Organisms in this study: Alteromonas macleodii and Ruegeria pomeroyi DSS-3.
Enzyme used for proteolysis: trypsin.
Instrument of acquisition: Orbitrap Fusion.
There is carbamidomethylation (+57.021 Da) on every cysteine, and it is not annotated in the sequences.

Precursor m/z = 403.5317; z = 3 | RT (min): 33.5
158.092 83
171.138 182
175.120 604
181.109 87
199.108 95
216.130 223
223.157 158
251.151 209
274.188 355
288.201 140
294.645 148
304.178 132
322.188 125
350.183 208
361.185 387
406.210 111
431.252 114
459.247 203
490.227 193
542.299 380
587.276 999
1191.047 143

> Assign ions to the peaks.
y1 (175.120) | y3 (361.185) | y4 (490.227) | y5 (587.276) | b2 (251.151) | b3 (322.188) | b4 (459.247) | y1-NH3 (158.092) | b3-H2O (304.178) | a2 (223.157) | a4 (431.252)

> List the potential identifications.
HIAHYPEGER
Est. probability: 99%
Other candidates: none found

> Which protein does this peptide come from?
Integral membrane protein (SPO3138, Q5LNR5, Ruegeria pomeroyi), residues 95 to 104.

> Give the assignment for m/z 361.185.
The peak at m/z 361.185 is y3: the last 3 residues (GER), charge 1+.

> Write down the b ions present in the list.
b2, b3 and b4.